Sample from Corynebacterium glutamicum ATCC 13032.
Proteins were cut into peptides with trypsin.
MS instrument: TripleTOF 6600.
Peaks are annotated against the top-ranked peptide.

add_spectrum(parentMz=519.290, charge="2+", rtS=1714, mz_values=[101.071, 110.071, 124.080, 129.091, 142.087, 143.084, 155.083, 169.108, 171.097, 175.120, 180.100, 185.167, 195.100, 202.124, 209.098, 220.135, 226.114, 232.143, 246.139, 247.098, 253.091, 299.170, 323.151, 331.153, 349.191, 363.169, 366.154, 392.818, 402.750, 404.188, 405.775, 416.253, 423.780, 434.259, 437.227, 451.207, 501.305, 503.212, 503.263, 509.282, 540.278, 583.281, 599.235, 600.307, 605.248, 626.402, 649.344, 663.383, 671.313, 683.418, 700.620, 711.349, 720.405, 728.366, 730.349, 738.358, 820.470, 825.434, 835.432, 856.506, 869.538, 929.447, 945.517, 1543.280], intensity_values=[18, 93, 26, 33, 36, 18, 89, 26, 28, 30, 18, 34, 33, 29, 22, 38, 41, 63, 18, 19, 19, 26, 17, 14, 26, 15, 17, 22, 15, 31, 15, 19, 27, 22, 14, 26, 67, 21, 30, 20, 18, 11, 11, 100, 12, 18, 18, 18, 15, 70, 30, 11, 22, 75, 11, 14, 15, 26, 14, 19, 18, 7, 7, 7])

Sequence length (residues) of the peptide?
Residue count: 11.

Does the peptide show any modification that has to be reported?
No modifications to list.

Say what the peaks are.
175.12 y1 +R, 232.14 y2 +G, 404.19 y4 +GD, 503.26 y5 +V, 600.31 y6 +P, 728.37 y8 +GA, 825.43 y9 +P, 583.28 y6-NH3, 711.35 y8-NH3, 185.17 a2

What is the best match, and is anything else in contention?
- LVPGAPVGDGR (0.99)

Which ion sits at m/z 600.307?
At m/z 600.307 the ion is y6, which denotes the last 6 residues (PVGDGR), charge 1+.